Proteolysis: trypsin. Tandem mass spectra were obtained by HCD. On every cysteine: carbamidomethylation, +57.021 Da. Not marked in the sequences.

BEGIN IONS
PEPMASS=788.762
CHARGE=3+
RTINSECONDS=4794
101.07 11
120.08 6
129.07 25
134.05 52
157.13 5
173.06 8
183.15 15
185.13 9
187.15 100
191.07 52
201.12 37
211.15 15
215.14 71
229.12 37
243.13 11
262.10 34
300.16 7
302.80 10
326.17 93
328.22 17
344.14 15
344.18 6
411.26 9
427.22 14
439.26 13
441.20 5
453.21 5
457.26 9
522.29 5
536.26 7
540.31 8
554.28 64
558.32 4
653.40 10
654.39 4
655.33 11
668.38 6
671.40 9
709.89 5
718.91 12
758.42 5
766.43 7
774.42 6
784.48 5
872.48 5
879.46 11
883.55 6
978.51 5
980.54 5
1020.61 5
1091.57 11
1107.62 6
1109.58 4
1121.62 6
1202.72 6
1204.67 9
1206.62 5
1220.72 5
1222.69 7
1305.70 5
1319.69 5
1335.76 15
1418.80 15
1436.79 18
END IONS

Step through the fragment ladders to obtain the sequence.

The precursor at m/z 788.762, charge 3+, has a neutral mass of 2363.264 Da.

Here is the y series, read from the C-terminus and starting from water plus a proton (19.018):
y1 134.05: +115.03 = D
y2 191.07: +57.02 = G
y3 262.10: +71.03 = A
From the end of the y ladder to the whole peptide (MH+): 2102.17 = a gap (residues unknown)

b series from the N-terminal end, starting value H+ (1.007):
b2 215.14: +214.13 = maybe L/I + T; order not shown
b3 328.22: +113.08 = L/I
b4 457.26: +129.04 = E
b5 558.32: +101.06 = T
b6 671.40: +113.08 = L/I
b7 784.48: +113.08 = L/I
b8 883.55: +99.07 = V
b9 1020.61: +137.06 = H
b10 1107.62: +87.01 = S
b11 1220.72: +113.10 = L/I
b12 1335.76: +115.04 = D
b13 1436.79: +101.03 = T

Joining the ladders at b 1436.79 and y 262.10: 666.39 = a gap (residues unknown)

Reading, N- to C-terminus: {214.13}LETLLVHSLDT{666.39}AGD (unresolved stretches are given as masses). Any L could be I.

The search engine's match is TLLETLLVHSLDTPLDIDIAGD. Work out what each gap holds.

214.13 = TL (calculated 214.132)
666.39 = PLDIDI (calculated 666.359)
Its calculated mass is 2363.247 Da, and the precursor gives 2363.264.

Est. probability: 0.99
Annotated peaks: 101.07: internal AG-28, 129.07: internal AG, 134.05: y1, 157.13: internal IA-28, 173.06: y2-18, 183.15: internal PL-28, 185.13: internal IA, 187.15: a2, 191.07: y2, 201.12: internal SL, 211.15: internal PL, 215.14: b2, 229.12: internal LD, 243.13: internal LE, 262.10: y3, 300.16: internal DIA, 326.17: internal PLD, 328.22: b3, 344.14: internal DID, 344.18: internal LET, 427.22: internal LDTP, 439.26: b4-18, 453.21: internal HSLD, 457.26: b4, 540.31: b5-18, 554.28: internal PLDID, 558.32: b5, 653.40: b6-18, 668.38: b12^2, 671.40: b6, 709.89: b13-18^2, 718.91: b13^2, 758.42: b14-18^2, 784.48: b7, 872.48: b16-18^2, 883.55: b8, 1020.61: b9, 1107.62: b10, 1202.72: b11-18, 1220.72: b11, 1335.76: b12, 1418.80: b13-18, 1436.79: b13